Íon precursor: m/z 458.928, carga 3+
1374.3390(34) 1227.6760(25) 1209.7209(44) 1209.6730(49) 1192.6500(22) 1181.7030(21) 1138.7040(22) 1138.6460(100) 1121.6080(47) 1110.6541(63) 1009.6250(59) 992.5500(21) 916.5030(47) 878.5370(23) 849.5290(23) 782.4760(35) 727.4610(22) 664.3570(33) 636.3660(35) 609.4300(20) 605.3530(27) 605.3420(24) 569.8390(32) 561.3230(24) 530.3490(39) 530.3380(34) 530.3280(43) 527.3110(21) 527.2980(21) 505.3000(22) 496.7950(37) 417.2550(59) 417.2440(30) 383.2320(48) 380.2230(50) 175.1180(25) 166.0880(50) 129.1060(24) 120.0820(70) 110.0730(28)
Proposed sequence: no reliable match

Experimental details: The sample was obtained from Homo sapiens. Sample conditions: run type: fraction series; strain: IHW09063; material: HLA-homozygous B lymphoblastoid cells; medium: RPMI with 15% fetal bovine serum and sodium pyruvate; extract: HLA-DQ-bound peptides (SPVL3 antibody affinity eluate); fraction: RP-HPLC fraction 19. Digestion protocol: none (no protease). Instrument: TripleTOF 5600.